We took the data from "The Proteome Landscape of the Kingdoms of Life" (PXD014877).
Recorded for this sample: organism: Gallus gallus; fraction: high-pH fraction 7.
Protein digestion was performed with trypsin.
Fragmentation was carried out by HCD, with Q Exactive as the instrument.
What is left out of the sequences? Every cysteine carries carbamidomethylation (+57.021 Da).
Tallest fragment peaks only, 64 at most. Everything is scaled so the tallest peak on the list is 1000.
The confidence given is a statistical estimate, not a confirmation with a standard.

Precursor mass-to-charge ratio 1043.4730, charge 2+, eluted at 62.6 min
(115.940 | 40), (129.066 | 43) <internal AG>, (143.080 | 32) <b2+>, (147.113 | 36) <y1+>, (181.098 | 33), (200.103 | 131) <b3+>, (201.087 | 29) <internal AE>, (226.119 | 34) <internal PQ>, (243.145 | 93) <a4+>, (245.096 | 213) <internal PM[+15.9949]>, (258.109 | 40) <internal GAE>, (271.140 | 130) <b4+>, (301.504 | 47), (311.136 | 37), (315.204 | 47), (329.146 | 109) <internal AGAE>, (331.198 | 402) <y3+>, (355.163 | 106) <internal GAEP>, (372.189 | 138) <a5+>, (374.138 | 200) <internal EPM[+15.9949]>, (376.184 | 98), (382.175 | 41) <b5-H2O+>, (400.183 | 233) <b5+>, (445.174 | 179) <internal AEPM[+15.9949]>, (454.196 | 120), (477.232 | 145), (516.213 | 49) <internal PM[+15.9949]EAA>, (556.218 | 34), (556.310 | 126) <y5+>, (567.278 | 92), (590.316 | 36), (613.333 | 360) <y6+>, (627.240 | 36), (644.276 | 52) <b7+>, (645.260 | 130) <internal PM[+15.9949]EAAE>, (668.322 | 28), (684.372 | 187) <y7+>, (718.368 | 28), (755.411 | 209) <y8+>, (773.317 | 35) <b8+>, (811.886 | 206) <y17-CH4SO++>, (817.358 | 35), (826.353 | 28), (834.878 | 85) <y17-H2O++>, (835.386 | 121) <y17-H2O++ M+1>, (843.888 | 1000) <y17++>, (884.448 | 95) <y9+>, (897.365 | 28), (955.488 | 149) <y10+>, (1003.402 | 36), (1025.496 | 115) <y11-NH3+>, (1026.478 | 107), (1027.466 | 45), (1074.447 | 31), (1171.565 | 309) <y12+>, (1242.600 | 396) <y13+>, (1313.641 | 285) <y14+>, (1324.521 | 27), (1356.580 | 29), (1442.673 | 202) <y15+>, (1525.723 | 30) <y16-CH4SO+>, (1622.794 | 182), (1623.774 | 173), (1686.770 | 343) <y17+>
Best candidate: AAGAEPM[+15.9949]EAAESAEAAGPQPSK
Confidence: confident, 99%
Lower-ranked matches: nothing close
Modifications: oxidation on M7
Bond coverage: 16 of 21
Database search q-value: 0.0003
From protein: RNA-binding protein PNO1 (PNO1, Q5F414)
Taxon: Gallus gallus
Observed mass: 2084.931 Da
Residues whose order the peaks leave open: P6-M7, E11-S12, P18-Q19, P20-S21